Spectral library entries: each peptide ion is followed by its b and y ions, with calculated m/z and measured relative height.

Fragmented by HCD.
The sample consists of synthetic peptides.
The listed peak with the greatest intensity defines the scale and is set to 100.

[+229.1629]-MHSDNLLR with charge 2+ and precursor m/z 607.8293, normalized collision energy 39
175.1190 100 "y1+" | 288.2030 11 "y2+" | 350.6679 29 "b4++" | 361.2107 47 "b1+" | 401.2871 10 "y3+"
407.6894 91 "b5++" | 427.7276 9 "y7++" | 464.2314 18 "b6++" | 498.2696 27 "b2+" | 515.3300 96 "y4+"
520.7734 3 "b7++" | 585.3016 8 "b3+" | 630.3569 5 "y5+" | 700.3286 43 "b4+" | 717.3890 26 "y6+"
814.3715 36 "b5+" | 854.4479 33 "y7+" | 927.4556 19 "b6+" | 1040.5397 15 "b7+"

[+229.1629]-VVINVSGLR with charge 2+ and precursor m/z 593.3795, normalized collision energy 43
175.1190 100 "y1+" | 288.2030 6 "y2+" | 329.2386 83 "b1+" | 345.2245 10 "y3+" | 428.3070 73 "b2+"
432.2565 12 "y4+" | 531.3250 9 "y5+" | 541.3911 39 "b3+" | 645.3679 12 "y6+" | 655.4340 58 "b4+"
754.5024 12 "b5+" | 758.4519 15 "y7+" | 841.5345 8 "b6+" | 857.5203 30 "y8+" | 898.5559 9 "b7+"

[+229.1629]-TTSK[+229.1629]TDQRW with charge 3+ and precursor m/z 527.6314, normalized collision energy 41
205.0972 4 "y1+" | 331.2179 6 "b1+" | 361.1983 3 "y2+" | 432.2656 5 "b2+" | 438.7814 12 "b4++"
489.2568 74 "y3+" | 519.2976 4 "b3+" | 546.8187 100 "b6++" | 610.8480 10 "b7++" | 625.8382 3 "y8++"
705.3315 3 "y5+"

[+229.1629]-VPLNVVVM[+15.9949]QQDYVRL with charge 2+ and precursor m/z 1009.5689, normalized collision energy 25
288.2030 3 "y2+" | 329.2386 100 "b1+" | 387.2714 1 "y3+" | 426.2914 1 "b2+" | 539.3754 4 "b3+"
550.3348 17 "y4+" | 653.4184 4 "b4+" | 665.3617 2 "y5+" | 752.4868 7 "b5+" | 793.4203 2 "y6+"
845.4532 13 "y14++" | 851.5552 6 "b6+" | 944.0216 6 "b14++" | 950.6236 6 "b7+" | 1068.5143 3 "y8+"
1097.6591 1 "b8+" | 1167.5826 5 "y9+" | 1266.6511 5 "y10+" | 1365.7195 1 "y11+" | 1468.8031 3 "b11+"
1479.7625 2 "y12+" | 1689.8993 20 "y14+"

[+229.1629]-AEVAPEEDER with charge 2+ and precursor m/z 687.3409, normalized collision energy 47
175.1190 56 "y1+" | 301.2073 24 "b1+" | 304.1616 100 "y2+" | 419.1885 6 "y3+" | 430.2499 71 "b2+"
529.3184 34 "b3+" | 548.2311 5 "y4+" | 600.3555 24 "b4+" | 774.3264 5 "y6+" | 826.4508 2 "b6+"
845.3635 2 "y7+" | 944.4319 3 "y8+"

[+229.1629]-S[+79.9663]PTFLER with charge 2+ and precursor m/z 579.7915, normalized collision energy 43
175.1190 100 "y1+" | 304.1616 7 "y2+" | 397.1686 18 "b1+" | 417.2456 7 "y3+" | 564.3140 7 "y4+"
665.3617 10 "y5+" | 762.4145 29 "y6+"

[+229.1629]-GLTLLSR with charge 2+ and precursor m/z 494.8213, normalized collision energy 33
175.1190 89 "y1+" | 262.1510 11 "y2+" | 287.1917 12 "b1+" | 375.2350 5 "y3+" | 400.2757 15 "b2+"
488.3191 7 "y4+" | 501.3234 49 "b3+" | 589.3668 13 "y5+" | 614.4075 100 "b4+" | 702.4509 9 "y6+"
727.4915 58 "b5+" | 814.5236 29 "b6+"

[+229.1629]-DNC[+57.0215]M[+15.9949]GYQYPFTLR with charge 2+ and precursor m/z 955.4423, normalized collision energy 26
175.1190 90 "y1+" | 288.2030 22 "y2+" | 345.1971 100 "b1+" | 389.2507 10 "y3+" | 459.2401 30 "b2+"
536.3191 9 "y4+" | 544.2822 33 "y8++" | 619.2708 27 "b3+" | 633.3719 93 "y5+" | 766.3062 16 "b4+"
796.4352 39 "y6+" | 823.3276 6 "b5+" | 986.3909 19 "b6+" | 1114.4495 30 "b7+" | 1144.5786 21 "y9+"
1277.5128 39 "b8+" | 1565.6875 12 "y12+"

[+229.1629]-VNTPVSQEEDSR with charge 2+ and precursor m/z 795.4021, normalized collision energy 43
175.1190 17 "y1+" | 262.1510 100 "y2+" | 329.2386 22 "b1+" | 377.1779 7 "y3+" | 443.2816 23 "b2+"
506.2205 5 "y4+" | 544.3292 16 "b3+" | 635.2631 1 "y5+" | 740.4504 5 "b5+" | 827.4824 2 "b6+"
850.3537 3 "y7+" | 1046.4749 6 "y9+" | 1261.5656 2 "y11+"

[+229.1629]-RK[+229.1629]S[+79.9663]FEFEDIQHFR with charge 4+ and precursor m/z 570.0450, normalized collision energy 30
175.1190 37 "y1+" | 230.1268 21 "y3++" | 294.1561 7 "y4++" | 304.1807 5 "b3+++" | 322.1874 33 "y2+"
350.6981 25 "y5++" | 372.2682 3 "b2++" | 386.2713 3 "b1+" | 396.2177 42 "b5+++" | 408.2116 6 "y6++"
445.2405 12 "b6+++" | 459.2463 83 "y3+" | 488.2547 28 "b7+++" | 526.5970 100 "b8+++" | 587.3049 63 "y4+"
593.8229 6 "b5++" | 606.9779 4 "b10+++" | 700.3889 13 "y5+" | 789.3919 29 "b8++" | 815.4158 12 "y6+"
845.9340 6 "b9++" | 944.4584 7 "y7+" | 1091.5269 8 "y8+"

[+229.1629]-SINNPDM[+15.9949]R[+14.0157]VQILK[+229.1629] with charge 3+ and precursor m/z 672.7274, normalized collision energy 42
317.2022 93 "b1+" | 376.2757 97 "y1+" | 430.2863 43 "b2+" | 489.3598 89 "y2+" | 500.3474 31 "y6++"
544.3292 64 "b3+" | 573.8652 11 "y7++" | 602.4438 47 "y3+" | 631.3786 12 "y8++" | 658.3721 100 "b4+"
730.5024 50 "y4+" | 829.5709 32 "y5+" | 870.4518 92 "b6+" | 1640.8992 13 "b12+"

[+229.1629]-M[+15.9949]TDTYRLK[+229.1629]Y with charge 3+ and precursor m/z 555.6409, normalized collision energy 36
182.0812 5 "y1+" | 377.2056 1 "b1+" | 404.7657 2 "y4++" | 486.2974 7 "y5++" | 536.8213 100 "y6++"
539.3391 24 "y2+" | 593.2802 9 "b3+" | 594.3347 63 "y7++" | 644.8586 20 "y8++" | 652.4232 22 "y3+"
694.3279 6 "b4+"

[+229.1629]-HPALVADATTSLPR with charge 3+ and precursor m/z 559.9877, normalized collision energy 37
175.1190 30 "y1+" | 232.6446 7 "b2++" | 268.1631 100 "b3++" | 272.1717 20 "y2+" | 324.7052 96 "b4++"
367.2291 70 "b1+" | 374.2394 25 "b5++" | 385.2558 7 "y3+" | 409.7579 4 "b6++" | 464.2819 3 "b2+"
467.2714 32 "b7++" | 472.2878 22 "y4+" | 502.7899 3 "b8++" | 535.3190 62 "b3+" | 573.3355 36 "y5+"
648.4031 52 "b4+" | 656.3670 1 "y13++" | 674.3832 33 "y6+" | 745.4203 33 "y7+" | 747.4715 12 "b5+"
752.4221 1 "b13++" | 818.5086 3 "b6+" | 860.4472 33 "y8+" | 931.4843 39 "y9+" | 933.5355 6 "b7+"
1004.5726 3 "b8+" | 1030.5527 9 "y10+"